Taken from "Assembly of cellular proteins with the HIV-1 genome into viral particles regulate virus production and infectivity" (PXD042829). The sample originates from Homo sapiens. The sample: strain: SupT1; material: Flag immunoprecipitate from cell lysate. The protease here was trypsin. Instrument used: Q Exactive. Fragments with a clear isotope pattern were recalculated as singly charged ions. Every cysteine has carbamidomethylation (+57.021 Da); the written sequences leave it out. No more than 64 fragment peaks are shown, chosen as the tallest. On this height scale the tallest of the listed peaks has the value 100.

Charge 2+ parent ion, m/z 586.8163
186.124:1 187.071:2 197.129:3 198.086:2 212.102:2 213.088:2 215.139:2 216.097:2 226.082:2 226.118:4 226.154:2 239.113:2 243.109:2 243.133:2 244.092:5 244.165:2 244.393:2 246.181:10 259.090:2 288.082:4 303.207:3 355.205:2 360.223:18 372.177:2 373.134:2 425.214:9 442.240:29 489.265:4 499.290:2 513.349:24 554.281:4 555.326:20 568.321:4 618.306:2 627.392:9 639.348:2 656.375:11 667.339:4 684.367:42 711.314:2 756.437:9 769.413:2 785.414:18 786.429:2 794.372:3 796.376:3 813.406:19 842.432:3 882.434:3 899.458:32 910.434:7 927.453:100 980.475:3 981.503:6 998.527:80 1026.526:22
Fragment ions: y2+ +VK 246.181; y3+ +G 303.207; y4+ +G 360.223; y5+ +E 489.265; y6+ +E 618.306; b4+ 442.240; b5+ +I 555.326; b6+ +E 684.367; b7+ +E 813.406; b9+ +GG 927.453; b10+ +V 1026.526; y8-H2O+ 842.432; y10-H2O+ 998.527; b4-NH3+ 425.214; b6-NH3+ 667.339; b7-NH3+ 796.376; b9-NH3+ 910.434; a6+ 656.375; a7+ 785.414; a9+ 899.458; int. EG 187.071; int. EI-CO 215.139; int. EGG-H2O 226.082; int. EI 243.133; int. EGG 244.092; int. EE 259.090; int. EIE 372.177; int. EEGG 373.134
Top hit: RGVEIEEGGVK [0.99]
PTMs: none
Error: -1.4 ppm
Source protein: Septin-1 (SEPTIN1, Q8WYJ6)
Position in protein: 77-87